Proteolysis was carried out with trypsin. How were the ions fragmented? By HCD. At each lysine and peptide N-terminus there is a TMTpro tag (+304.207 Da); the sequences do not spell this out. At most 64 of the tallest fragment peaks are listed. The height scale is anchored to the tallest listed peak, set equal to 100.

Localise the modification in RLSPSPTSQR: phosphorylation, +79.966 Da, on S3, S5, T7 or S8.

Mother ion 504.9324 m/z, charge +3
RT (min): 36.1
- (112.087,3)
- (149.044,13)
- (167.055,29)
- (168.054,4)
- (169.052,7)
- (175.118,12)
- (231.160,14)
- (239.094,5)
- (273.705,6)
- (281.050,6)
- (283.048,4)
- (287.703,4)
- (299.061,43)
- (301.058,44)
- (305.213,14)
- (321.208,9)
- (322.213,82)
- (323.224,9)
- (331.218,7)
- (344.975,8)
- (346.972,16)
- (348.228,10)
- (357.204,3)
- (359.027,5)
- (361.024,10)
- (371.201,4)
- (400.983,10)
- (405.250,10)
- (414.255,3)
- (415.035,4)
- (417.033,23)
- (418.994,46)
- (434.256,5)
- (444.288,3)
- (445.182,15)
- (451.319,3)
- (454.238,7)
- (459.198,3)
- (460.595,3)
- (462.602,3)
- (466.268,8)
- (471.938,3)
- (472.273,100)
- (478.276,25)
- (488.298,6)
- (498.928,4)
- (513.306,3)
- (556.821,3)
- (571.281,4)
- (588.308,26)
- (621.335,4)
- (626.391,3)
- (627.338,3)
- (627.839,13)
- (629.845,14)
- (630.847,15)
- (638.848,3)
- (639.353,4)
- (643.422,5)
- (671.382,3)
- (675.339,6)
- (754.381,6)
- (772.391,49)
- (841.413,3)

The modification is assigned to S3: RLS[Phospho]PSPTSQR. b3++ at 371.201, y6 at 675.339 and y7 at 772.391 will fit S3 but will not fit S5. There is a fit between y5 at 588.308, y6 at 675.339 and y7 at 772.391 and S3, and none between y5 at 588.308, y6 at 675.339 and y7 at 772.391 and T7. Putting the modification on S3 matches y5 at 588.308, y6 at 675.339 and y7 at 772.391; putting it on S8 does not.

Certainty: high
Annotated peaks: 112.09 is imm. R-NH3; 175.12 is y1; 231.16 is b1++; 287.70 is b2++; 305.21 is whole tag; 322.21 is b3-H3PO4++; 371.20 is b3++; 414.26 is b5-H3PO4++; 454.24 is b5-H2O++; 472.27 is precursor-H3PO4+++; 498.93 is precursor-H2O+++; 513.31 is b7-H3PO4++; 556.82 is b8-H3PO4++; 571.28 is y5-NH3; 588.31 is y5; 643.42 is b3-H3PO4; 675.34 is y6; 754.38 is y7-H2O; 772.39 is y7; 841.41 is y8-H3PO4